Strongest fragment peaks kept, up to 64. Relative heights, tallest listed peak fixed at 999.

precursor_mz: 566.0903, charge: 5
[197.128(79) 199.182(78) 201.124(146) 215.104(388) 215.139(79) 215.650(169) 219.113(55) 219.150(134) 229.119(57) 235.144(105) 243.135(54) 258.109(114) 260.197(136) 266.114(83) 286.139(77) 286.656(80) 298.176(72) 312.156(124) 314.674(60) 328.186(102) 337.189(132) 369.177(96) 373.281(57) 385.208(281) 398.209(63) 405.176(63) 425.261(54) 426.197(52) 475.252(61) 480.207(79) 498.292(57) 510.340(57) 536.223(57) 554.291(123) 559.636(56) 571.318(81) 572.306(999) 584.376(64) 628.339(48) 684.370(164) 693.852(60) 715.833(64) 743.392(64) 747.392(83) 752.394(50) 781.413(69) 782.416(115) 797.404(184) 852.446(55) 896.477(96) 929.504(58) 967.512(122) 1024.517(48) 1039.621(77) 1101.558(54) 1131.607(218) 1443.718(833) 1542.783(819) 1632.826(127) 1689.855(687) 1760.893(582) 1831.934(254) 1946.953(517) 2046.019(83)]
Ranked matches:
  DVLGIEGPVDAAFVC[Carbamidomethyl]EDH[Carbamidomethyl]HVVHIIK | 0.30
  DVLGIEGPVDAAFVC[Carbamidomethyl]EDHH[Carbamidomethyl]VVHIIK | 0.30
  DVLGIEGPVD[Carbamidomethyl]AAFVC[Carbamidomethyl]EDHHVVHIIK | 0.05
  another sequence or form | 0.35
These differ only in where the modification sits.
Peak annotations (top candidate): 197.128: int. PV | 215.104: b_2 | 215.139: int. IE-CO | 219.113: int. AF | 243.135: int. IE | 258.109: int. DAA | 260.197: y_2 | 286.139: int. VDA | 312.156: int. PVD | 328.186: b_3 | 369.177: int. GPVD | 373.281: y_3 | 385.208: b_4 | 405.176: int. DAAF | 498.292: b_5 | 510.340: y_4 | 781.413: b_8 | 1039.621: y_8 | 1443.718: y_11 | 1542.783: y_12 | 1689.855: y_13 | 1760.893: y_14 | 1831.934: y_15 | 1946.953: y_16 | 2046.019: y_17

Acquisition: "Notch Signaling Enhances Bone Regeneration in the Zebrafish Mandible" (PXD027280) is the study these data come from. The origin of the sample is Danio rerio. Experimental condition: material: regenerating mandible tissue. Enzyme used for proteolysis: trypsin. Spectrometer: Q Exactive HF. The software merged each recognised isotope cluster into one peak at charge 1.